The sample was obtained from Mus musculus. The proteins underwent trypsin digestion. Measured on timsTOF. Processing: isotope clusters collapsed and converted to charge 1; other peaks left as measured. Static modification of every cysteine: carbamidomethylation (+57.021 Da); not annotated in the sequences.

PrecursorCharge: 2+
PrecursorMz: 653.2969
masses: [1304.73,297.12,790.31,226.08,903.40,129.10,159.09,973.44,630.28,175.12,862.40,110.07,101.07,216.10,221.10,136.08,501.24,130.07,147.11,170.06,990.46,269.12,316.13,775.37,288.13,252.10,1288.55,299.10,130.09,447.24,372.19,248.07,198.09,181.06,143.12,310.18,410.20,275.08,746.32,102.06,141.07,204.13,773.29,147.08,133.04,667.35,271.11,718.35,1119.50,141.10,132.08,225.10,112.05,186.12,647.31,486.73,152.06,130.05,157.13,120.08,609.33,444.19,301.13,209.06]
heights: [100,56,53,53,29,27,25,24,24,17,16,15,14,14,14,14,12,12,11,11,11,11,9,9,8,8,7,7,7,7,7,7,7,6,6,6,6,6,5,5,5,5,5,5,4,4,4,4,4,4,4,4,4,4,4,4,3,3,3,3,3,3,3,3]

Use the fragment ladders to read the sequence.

With a charge of 2+, the precursor at m/z 653.2969 amounts to 1304.579 Da as a neutral molecule.

Here is the y series, read from the C-terminus and starting from water plus a proton (19.018):
y1 147.11: +128.09 = K
y2 310.18: +163.07 = Y
y3 447.24: +137.06 = H
y5 647.31: +200.07 = a gap that fits A + E (order open)
y6 718.35: +71.04 = A
y7 775.37: +57.02 = G
y8 862.40: +87.03 = S
y9 990.46: +128.06 = Q
y10 1119.50: +129.04 = E
MH+ minus the last y ion: 186.09 = W

The b series is read from the N-terminus and starts from a proton (1.007):
b2 316.13: +315.12 = a gap that fits E + W (order open)
b3 444.19: +128.06 = Q

From these steps alone: WEQSGA[gap 200.07]HYK.

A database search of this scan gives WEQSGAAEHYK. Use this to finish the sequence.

Gap 200.07 -> AE (200.080)
Calculated mass 1304.579 Da; observed 1304.579 Da.

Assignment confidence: near certain, 99%
Ions assigned: 147.11 y1 | 310.18 y2 | 447.24 y3 | 647.31 y5 | 718.35 y6 | 775.37 y7 | 862.40 y8 | 990.46 y9 | 1119.50 y10 | 316.13 b2 | 444.19 b3 | 129.10 y1-H2O | 130.09 y1-NH3 | 630.28 y5-NH3 | 973.44 y9-NH3 | 486.73 y9-H2O++ | 288.13 a2 | 101.07 immonium Q | 102.06 immonium E | 110.07 immonium H | 136.08 immonium Y | 159.09 immonium W